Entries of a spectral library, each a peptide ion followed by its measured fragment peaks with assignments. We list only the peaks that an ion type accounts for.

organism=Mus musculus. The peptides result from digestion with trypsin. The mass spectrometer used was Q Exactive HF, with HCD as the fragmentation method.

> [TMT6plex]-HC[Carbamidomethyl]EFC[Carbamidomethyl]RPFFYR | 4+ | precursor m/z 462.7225
120.081=100 "Imm-F"; 133.043=75 "Imm-C(cam)"; 136.076=38 "Imm-Y"; 157.108=3 "y1-18"; 158.093=17 "y1-17"
175.119=42 "y1"; 184.118=9 "b1(2+)"; 217.134=14 "PF-28 internal"; 230.170=87 "intact tag"; 245.129=18 "PF internal"
262.086=12 "C[Carbamidomethyl]E-28 internal"; 264.134=1 "b2(2+)"; 283.144=10 "FY-28 internal"; 290.081=7 "C[Carbamidomethyl]E internal"; 308.107=3 "FC[Carbamidomethyl] internal"
311.139=4 "FY internal"; 317.139=4 "C[Carbamidomethyl]R internal"; 321.156=15 "y2-17"; 328.655=3 "b3(2+)"; 338.182=13 "y2"
339.234=32 "a1"; 367.229=59 "b1"; 392.197=9 "PFF internal"; 419.138=4 "C[Carbamidomethyl]EF-18 internal"; 437.149=2 "C[Carbamidomethyl]EF internal"
468.225=6 "y3-17"; 485.251=16 "y3"; 499.266=4 "a2"; 523.255=3 "y7(2+)"; 527.261=8 "b2"
555.260=1 "PFFY internal"; 561.260=4 "FC[Carbamidomethyl]RP internal"; 593.250=1 "EFC[Carbamidomethyl]R internal"; 596.790=3 "y8(2+)"; 628.308=5 "a3"
632.319=13 "y4"; 656.303=9 "b3"; 712.344=6 "y5-17"; 729.372=51 "y5"; 868.445=5 "y6-17"
1028.478=8 "y7-17"; 1119.506=2 "b6"
Probability: 99%

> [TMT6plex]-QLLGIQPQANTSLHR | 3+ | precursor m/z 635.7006
143.118=9 "LG-28 internal"; 158.092=4 "y1-17"; 171.113=2 "LG internal"; 175.119=24 "y1"; 198.124=5 "QP-28 internal"
216.098=2 "NT internal"; 226.119=16 "QP internal"; 230.170=15 "intact tag"; 251.150=2 "LH internal"; 295.151=8 "y2-17"
297.156=5 "PQA internal"; 312.178=7 "y2"; 330.233=7 "a1"; 358.228=37 "b1"; 408.235=3 "y3-17"
411.199=2 "PQAN internal"; 425.262=4 "y3"; 443.317=9 "a2"; 471.313=42 "b2"; 495.267=2 "y4-17"
512.294=5 "y4"; 556.401=4 "a3"; 584.397=28 "b3"; 596.315=2 "y5-17"; 613.341=5 "y5"
613.424=1 "a4"; 641.419=100 "b4"; 710.358=4 "y6-17"; 726.508=9 "a5"; 727.385=10 "y6"
754.502=17 "b5"; 781.394=3 "y7-17"; 798.422=21 "y7"; 854.566=2 "a6"; 882.561=7 "b6"
909.455=7 "y8-17"; 926.480=8 "y8"; 1005.521=2 "y9-18"; 1006.507=4 "y9-17"; 1023.533=29 "y9"
1134.561=2 "y10-17"
Probability: 99%

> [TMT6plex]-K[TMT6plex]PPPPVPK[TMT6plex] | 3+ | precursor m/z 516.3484
167.118=9 "PP-28 internal"; 169.134=6 "PV-28 internal"; 195.113=8 "PP internal"; 197.129=5 "PV internal"; 230.170=69 "intact tag"
237.168=2 "y2(2+)"; 292.165=1 "PPP internal"; 294.181=5 "PPV internal"; 294.217=16 "b1(2+)"; 335.228=1 "y4(2+)"
342.744=21 "b2(2+)"; 359.249=1 "y1-17"; 376.275=12 "y1"; 383.755=11 "y5(2+)"; 391.234=6 "PPPV internal"
391.270=5 "b3(2+)"; 432.282=2 "y6(2+)"; 439.797=1 "b4(2+)"; 455.318=6 "y2-18"; 473.329=100 "y2"
480.808=1 "y7(2+)"; 488.286=5 "PPPPV internal"; 559.432=10 "a1"; 572.397=5 "y3"; 587.427=18 "b1"
669.450=15 "y4"; 684.480=1 "b2"; 766.503=19 "y5"; 863.555=3 "y6"; 960.607=3 "y7"
Probability: 99%

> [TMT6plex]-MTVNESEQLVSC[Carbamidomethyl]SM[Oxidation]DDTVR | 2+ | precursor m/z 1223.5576
175.119=45 "y1"; 230.170=100 "intact tag"; 257.160=6 "y2-17"; 274.187=18 "y2"; 333.216=27 "a1"
361.210=36 "b1"; 375.234=66 "y3"; 434.262=8 "a2"; 462.258=50 "b2"; 490.262=45 "y4"
533.333=5 "a3"; 561.327=17 "b3"; 605.290=8 "y5"; 675.369=25 "b4"; 804.412=9 "b5"
891.444=8 "b6"; 1020.484=20 "b7"; 1022.418=10 "y9-64"; 1148.544=25 "b8"; 1261.628=6 "b9"
1360.700=8 "b10"
Probability: 99%

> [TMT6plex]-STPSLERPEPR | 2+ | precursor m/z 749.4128
157.108=4 "y1-18"; 158.092=7 "y1-17"; 175.119=29 "y1"; 199.108=4 "TP internal"; 227.103=7 "PE internal"
230.170=45 "intact tag"; 254.161=8 "y2-18"; 255.145=22 "y2-17"; 272.172=100 "y2"; 289.207=12 "a1"
298.176=2 "PSL internal"; 317.202=30 "b1"; 383.203=4 "y3-18"; 390.254=18 "a2"; 400.239=5 "b2-18"
418.249=24 "b2"; 427.219=3 "PSLE internal"; 481.240=4 "y4-17"; 498.267=23 "y4"; 500.785=5 "b7(2+)"
583.319=3 "PSLER internal"; 584.325=4 "b4-18"; 602.335=11 "b4"; 613.832=6 "b9(2+)"; 637.341=6 "y5-17"
654.368=8 "y5"; 687.424=6 "a5"; 715.418=11 "b5"; 740.409=4 "p-18(2+)"; 740.902=14 "p-17(2+)"
816.468=3 "a6"; 844.462=13 "b6"; 966.496=2 "y8-17"; 983.535=9 "y8"; 1000.565=3 "b7"
1063.552=8 "y9-17"; 1080.580=5 "y9"; 1164.602=3 "y10-17"; 1181.638=4 "y10"; 1198.663=14 "a9"
1209.632=6 "b9-17"; 1226.657=11 "b9"
Probability: 99%

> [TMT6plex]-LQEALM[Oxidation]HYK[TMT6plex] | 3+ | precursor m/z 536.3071
136.076=10 "Imm-Y"; 230.170=62 "intact tag"; 258.109=4 "QE internal"; 273.135=12 "HY-28 internal"; 301.129=9 "HY internal"
315.259=11 "a1"; 329.145=1 "QEA internal"; 338.703=12 "y3(2+)"; 343.254=19 "b1"; 376.275=74 "y1"
443.318=3 "a2"; 471.313=34 "b2"; 514.972=2 "p-64(3+)"; 539.339=100 "y2"; 572.360=18 "a3"
583.331=1 "b3-17"; 600.356=82 "b3"; 643.397=18 "a4"; 671.393=89 "b4"; 676.399=25 "y3"
756.482=11 "a5"; 759.435=13 "y4-64"; 784.477=40 "b5"; 867.515=15 "b6-64"; 872.518=2 "y5-64"
931.512=2 "b6"
Probability: 99%